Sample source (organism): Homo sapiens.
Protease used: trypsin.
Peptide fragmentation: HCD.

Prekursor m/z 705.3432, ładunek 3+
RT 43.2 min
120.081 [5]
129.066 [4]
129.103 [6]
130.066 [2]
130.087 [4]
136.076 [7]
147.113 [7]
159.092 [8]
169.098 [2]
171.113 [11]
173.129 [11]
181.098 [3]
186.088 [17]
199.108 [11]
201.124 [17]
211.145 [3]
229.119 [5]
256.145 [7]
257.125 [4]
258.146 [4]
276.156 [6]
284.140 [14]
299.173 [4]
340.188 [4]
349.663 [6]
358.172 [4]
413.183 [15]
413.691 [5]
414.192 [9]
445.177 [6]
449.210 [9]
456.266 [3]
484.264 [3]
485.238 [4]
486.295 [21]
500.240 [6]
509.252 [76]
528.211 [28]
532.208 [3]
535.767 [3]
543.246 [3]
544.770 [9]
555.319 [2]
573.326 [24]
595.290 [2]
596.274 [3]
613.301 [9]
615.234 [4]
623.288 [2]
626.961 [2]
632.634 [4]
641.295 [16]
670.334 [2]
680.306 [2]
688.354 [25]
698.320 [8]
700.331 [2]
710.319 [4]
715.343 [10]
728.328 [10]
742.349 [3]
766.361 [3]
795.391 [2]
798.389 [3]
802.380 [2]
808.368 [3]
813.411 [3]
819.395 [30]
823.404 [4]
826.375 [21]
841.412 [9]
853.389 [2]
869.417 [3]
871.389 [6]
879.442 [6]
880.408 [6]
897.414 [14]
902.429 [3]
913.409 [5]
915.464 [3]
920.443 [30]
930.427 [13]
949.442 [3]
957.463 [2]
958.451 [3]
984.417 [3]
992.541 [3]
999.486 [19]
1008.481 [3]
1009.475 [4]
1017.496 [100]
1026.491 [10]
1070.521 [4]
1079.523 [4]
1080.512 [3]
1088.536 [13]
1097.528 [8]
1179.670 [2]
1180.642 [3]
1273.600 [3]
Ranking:
  LSPWEDLGQAPTMDSPLEK (99%)
Modified residues: none; Formula: C93H144N22O32S; Theoretical neutral mass: 2113.0038 Da; Explained intensity: 76%; Bonds covered: 13 of 18; Source protein: Phospholipid phosphatase-related protein type 2 (PLPPR2, Q96GM1); Neutral mass: 2113.008 Da; Order not shown by the fragments: L1-S2, P3-E5, G8-Q9, P16-L17
Fragment annotation: 147.113 y1, 276.156 y2, 486.295 y4, 573.326 y5, 688.354 y6, 819.395 y7, 920.443 y8, 1017.496 y9, 509.252 y9++, 1088.536 y10, 544.770 y10++, 957.463 y17++, 201.124 b2, 613.301 b5, 728.328 b6, 841.412 b7, 1026.491 b9, 1097.528 b10, 129.103 y1-H2O, 130.087 y1-NH3, 258.146 y2-H2O, 130.066 y2-NH3++, 555.319 y5-H2O, 902.429 y8-H2O, 999.486 y9-H2O, 1070.521 y10-H2O, 535.767 y10-H2O++, 595.290 b5-H2O, 710.319 b6-H2O, 823.404 b7-H2O, 1008.481 b9-H2O, 1009.475 b9-NH3, 1079.523 b10-H2O, 1080.512 b10-NH3, 173.129 a2, 700.331 a6, 169.098 int(AP), 171.113 int(LG), 181.098 int(PT-H2O), 186.088 int(GQ), 199.108 int(PT), 211.145 int(PL), 229.119 int(DL), 256.145 int(PW-CO), 257.125 int(GQA), 284.140 int(PW), 299.173 int(LGQ), 340.188 int(PLE), 413.183 int(PWE), 445.177 int(PTMD), 528.211 int(PWED), 532.208 int(PTMDS), 641.295 int(PWEDL), 698.320 int(PWEDLG), 159.092 W immonium